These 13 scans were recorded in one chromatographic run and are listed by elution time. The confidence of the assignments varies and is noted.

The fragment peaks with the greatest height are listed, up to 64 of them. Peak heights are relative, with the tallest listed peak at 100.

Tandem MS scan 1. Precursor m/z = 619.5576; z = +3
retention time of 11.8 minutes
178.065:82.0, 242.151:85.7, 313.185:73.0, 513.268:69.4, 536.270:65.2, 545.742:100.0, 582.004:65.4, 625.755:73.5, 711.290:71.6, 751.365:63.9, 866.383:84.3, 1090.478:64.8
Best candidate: C(+57.02)C(+57.02)DGNC(+57.02)PSC(+57.02)ERPC(+57.02)GK (0.60)
Neutral mass: 1855.651 Da
Matched peaks:
y9	1090.478
y9^2	545.742
y10^2	625.755
y12^2	711.290

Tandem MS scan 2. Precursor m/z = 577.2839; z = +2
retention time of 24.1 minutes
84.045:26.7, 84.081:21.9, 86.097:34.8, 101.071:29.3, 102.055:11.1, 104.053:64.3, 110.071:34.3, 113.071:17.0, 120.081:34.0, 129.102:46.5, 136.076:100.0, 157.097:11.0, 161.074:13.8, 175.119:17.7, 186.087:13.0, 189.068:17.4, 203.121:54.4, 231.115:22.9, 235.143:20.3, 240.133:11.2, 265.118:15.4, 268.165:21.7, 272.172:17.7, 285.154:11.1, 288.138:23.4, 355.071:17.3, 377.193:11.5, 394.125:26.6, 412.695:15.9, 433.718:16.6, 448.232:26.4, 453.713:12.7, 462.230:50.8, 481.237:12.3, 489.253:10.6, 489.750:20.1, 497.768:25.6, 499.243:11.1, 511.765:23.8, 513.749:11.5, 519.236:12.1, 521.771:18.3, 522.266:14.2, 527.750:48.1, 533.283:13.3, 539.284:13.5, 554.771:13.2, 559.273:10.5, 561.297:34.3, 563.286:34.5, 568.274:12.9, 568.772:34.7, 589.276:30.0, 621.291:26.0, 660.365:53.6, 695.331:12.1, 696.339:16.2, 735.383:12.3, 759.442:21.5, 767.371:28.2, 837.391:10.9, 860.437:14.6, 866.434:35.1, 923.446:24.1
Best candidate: MGKAMSRMNK (0.30); alternatively DDYVVTVGER via the M+1 peak (0.15)
Neutral mass: 1152.553 Da
Matched peaks (best match):
y7	837.391
y9^2	511.765
b2	189.068
b5	519.236
y1-H2O	129.102
a2	161.074
precursor-H2O^2	568.274
precursor-NH3^2	568.772
immonium K-NH3	84.081
immonium M	104.053

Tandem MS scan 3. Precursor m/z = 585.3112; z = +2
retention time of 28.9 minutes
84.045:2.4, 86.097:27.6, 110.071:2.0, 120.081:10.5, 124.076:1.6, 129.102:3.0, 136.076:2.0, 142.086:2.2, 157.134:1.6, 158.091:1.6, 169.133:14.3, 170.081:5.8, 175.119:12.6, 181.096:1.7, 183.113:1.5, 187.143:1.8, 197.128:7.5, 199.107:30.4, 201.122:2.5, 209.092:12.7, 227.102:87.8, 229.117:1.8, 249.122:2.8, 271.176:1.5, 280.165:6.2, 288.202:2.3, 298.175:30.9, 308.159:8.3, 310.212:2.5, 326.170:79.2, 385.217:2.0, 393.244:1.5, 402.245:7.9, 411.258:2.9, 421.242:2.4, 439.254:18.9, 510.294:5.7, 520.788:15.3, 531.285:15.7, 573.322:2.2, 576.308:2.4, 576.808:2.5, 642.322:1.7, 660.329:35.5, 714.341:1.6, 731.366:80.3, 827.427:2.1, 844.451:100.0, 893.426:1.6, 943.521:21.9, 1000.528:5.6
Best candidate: unknown
Neutral mass: 1168.608 Da

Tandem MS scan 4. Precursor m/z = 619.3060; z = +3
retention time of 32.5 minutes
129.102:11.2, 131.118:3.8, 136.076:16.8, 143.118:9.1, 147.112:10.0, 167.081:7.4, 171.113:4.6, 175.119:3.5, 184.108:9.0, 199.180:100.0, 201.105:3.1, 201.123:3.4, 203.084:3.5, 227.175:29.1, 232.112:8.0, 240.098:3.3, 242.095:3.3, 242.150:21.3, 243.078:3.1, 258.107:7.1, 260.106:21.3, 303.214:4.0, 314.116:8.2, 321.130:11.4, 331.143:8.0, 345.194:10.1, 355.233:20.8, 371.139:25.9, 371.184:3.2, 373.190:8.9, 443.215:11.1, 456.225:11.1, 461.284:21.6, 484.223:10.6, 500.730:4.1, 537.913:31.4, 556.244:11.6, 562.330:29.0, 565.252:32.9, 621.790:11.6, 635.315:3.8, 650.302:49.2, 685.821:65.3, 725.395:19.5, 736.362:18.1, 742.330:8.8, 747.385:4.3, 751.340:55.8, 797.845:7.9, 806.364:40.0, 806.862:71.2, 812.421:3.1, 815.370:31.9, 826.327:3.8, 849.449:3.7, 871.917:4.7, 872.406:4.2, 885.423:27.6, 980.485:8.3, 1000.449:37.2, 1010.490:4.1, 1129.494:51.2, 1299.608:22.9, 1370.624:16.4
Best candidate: unknown
Neutral mass: 1854.896 Da

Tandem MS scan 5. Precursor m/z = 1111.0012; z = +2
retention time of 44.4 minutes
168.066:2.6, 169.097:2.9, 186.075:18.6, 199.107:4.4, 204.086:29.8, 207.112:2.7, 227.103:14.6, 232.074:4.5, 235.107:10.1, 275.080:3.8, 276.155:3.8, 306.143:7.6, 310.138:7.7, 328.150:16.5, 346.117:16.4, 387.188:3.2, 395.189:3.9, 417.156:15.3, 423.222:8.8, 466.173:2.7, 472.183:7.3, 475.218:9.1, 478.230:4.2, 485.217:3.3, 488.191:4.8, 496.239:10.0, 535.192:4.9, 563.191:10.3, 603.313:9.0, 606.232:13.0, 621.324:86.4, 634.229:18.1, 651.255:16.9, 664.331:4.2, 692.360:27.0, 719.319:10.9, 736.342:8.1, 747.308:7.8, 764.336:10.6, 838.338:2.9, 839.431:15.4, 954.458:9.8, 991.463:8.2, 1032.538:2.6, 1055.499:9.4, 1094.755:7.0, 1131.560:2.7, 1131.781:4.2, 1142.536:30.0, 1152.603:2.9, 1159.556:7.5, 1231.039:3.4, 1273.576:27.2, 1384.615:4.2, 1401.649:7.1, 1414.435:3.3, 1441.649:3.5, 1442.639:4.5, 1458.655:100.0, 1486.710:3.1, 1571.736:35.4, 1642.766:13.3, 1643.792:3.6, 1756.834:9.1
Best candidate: no peptide assigned
Neutral mass: 2219.988 Da

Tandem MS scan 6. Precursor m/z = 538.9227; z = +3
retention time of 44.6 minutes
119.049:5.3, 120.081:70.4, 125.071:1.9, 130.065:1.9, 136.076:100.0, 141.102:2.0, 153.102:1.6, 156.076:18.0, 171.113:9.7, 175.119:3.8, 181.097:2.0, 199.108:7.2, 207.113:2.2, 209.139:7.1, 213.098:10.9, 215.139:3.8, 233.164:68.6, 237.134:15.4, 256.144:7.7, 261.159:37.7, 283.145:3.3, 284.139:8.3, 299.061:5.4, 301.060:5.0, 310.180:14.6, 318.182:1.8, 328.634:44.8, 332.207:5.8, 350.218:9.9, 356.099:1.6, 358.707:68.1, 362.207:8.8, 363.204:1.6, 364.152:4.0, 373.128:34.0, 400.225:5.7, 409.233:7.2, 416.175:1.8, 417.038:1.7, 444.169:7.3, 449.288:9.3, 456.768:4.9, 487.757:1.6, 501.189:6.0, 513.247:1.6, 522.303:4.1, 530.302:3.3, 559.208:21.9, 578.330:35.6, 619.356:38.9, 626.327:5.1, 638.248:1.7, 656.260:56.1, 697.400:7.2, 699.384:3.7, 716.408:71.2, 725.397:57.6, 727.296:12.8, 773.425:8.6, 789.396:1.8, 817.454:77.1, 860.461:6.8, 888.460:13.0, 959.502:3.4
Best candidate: none found
Neutral mass: 1613.746 Da
A peptide near this m/z would explain some peaks: FITPPFLSR, charge 2, m/z 539.31; its peaks: y1 175.119, b2 261.159, b3 362.207, y4 522.303, y5 619.356, y6 716.408, y7 817.454

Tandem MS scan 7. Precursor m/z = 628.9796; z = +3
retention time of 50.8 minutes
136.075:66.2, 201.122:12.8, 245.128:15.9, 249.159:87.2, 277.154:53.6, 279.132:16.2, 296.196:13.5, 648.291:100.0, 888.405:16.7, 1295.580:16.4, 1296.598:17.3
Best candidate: IYLSLPFYHEFDNAR (0.60)
Neutral mass: 1883.917 Da
Matched peaks:
y7	888.405
y10	1295.580
y10^2	648.291
b2	277.154
a2	249.159
LS internal	201.122
PF internal	245.128
immonium Y	136.075

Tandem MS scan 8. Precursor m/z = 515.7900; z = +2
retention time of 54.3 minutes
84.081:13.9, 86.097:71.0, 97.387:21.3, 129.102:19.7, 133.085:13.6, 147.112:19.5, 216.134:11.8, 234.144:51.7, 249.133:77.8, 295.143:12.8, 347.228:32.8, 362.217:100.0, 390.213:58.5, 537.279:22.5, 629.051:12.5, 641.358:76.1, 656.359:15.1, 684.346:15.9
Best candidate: unassigned
Neutral mass: 1029.565 Da

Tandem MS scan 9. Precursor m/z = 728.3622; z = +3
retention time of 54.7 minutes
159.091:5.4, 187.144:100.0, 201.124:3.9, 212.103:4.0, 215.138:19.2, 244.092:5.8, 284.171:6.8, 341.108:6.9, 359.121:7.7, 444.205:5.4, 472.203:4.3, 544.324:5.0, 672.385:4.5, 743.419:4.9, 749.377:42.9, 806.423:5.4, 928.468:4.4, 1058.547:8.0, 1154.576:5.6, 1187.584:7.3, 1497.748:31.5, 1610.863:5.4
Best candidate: none found
Neutral mass: 2182.065 Da

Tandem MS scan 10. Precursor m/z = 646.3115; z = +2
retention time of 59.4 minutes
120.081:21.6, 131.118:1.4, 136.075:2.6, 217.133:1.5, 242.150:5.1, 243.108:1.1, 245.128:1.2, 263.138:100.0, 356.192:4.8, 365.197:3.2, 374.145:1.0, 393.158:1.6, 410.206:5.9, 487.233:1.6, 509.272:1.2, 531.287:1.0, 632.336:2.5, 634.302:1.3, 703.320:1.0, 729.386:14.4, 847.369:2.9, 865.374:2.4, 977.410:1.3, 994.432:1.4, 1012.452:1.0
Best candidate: none found
Neutral mass: 1290.608 Da

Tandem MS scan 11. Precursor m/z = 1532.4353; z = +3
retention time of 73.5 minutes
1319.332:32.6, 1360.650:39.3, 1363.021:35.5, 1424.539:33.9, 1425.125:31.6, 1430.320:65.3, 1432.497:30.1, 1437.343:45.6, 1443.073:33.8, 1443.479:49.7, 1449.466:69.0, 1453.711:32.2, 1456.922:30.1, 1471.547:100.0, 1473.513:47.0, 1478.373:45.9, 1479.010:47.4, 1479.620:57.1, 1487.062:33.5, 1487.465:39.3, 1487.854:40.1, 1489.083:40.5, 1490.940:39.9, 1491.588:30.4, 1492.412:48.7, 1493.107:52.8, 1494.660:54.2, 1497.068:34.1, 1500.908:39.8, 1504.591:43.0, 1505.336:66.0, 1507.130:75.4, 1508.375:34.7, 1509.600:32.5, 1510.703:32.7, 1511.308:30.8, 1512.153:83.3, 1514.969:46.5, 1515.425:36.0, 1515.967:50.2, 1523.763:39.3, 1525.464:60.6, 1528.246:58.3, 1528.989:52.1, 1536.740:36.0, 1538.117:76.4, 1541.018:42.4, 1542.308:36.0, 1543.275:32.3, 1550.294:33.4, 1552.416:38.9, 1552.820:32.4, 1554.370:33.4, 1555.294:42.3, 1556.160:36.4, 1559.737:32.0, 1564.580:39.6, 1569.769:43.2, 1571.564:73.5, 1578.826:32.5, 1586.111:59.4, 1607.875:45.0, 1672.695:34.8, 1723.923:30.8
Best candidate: no reliable match
Neutral mass: 4594.284 Da

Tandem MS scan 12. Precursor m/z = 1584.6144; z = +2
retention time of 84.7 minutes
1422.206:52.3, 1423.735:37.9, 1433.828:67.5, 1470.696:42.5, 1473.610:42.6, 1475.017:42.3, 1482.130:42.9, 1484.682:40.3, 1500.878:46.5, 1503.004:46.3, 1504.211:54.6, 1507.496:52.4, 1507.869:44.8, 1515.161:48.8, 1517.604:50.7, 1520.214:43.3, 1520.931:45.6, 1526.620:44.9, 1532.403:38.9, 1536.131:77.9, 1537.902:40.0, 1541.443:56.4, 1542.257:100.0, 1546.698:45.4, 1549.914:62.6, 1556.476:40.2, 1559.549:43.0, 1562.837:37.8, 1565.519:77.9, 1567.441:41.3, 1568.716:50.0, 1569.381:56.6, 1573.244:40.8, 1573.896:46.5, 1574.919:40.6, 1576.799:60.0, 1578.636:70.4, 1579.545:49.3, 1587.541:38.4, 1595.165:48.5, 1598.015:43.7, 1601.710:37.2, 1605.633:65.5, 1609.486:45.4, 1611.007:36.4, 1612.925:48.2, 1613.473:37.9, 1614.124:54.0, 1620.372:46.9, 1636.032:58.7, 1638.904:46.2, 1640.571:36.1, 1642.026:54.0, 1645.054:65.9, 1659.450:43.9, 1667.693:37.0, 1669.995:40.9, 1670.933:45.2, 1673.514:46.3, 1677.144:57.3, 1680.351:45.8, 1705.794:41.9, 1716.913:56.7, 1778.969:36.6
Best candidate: no peptide assigned
Neutral mass: 3167.214 Da

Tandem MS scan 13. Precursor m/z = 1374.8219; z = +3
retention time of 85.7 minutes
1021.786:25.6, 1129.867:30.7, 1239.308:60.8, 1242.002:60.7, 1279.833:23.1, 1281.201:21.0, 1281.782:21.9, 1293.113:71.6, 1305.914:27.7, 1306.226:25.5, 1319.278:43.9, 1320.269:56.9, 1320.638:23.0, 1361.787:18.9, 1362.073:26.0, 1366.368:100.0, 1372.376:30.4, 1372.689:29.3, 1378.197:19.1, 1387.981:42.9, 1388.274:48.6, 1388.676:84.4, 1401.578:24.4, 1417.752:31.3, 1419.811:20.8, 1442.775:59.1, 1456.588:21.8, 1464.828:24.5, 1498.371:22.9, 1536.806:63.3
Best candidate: unidentified
Neutral mass: 4121.444 Da

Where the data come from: The origin of the sample is Nezara viridula. Salivary gland proteomes of two phytophagous stink bugs, the invasive brown marmorated stink bug and the native southern green stink bug, were characterised by LC-MS/MS to compare salivary protein functions relevant to plant-insect interactions. This part of the dataset holds the southern green stink bug sample. Salivary glands from four mature females dissected, crushed and sonicated in extraction buffer; reduced, alkylated, cleaned up with a 2D Clean-Up Kit, digested in solution with trypsin; LC-MS/MS on Q Exactive Plus, positive ion mode. Conditions of this sample: material: salivary glands; sex and stage: mature female; extract: soluble protein extract, trypsin digest. Digestion of the proteins employed trypsin. Data were collected on Q Exactive Plus.